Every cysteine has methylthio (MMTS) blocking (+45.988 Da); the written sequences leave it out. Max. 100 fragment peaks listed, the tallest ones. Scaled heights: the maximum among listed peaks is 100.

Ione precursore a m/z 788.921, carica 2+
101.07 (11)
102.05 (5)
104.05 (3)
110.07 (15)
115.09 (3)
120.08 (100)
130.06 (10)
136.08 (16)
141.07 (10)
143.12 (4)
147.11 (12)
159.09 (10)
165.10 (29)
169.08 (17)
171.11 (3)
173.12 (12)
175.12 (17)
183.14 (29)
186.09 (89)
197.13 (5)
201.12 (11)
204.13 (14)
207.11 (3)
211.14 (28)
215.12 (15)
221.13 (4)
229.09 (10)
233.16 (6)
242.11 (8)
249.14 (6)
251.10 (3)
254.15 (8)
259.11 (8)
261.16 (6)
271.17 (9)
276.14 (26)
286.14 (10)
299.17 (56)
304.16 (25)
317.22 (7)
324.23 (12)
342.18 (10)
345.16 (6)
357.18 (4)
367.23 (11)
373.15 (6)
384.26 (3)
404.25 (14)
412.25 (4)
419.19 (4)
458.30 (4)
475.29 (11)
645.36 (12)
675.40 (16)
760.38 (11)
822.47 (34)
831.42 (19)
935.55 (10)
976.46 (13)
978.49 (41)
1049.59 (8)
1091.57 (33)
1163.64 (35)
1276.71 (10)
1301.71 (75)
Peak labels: y1+ 175.12 | y2+ 304.16 | y3+ 419.19 | y5+ 645.36 | y6+ 760.38 | y7+ 831.42 | y8+ 978.49 | y9+ 1091.57 | y11+ 1301.71 | b2+ 276.14 | b2-NH3+ 259.11 | imm(Q) 101.07 | imm(F) 120.08
Match: FQPLLFADLLDER
Match confidence: 0.99
Calculated mass: 1575.8297 Da | Intensity explained: 36% | Bonds covered: 9 of 12 | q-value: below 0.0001 | Protein match: UTP4 small subunit processome component (UTP4, A0A8V0XS82)

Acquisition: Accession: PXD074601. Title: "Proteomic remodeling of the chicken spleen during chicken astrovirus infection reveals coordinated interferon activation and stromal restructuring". Taxon: Gallus gallus. The enzyme used for digestion was trypsin. MS/MS acquired on Q Exactive.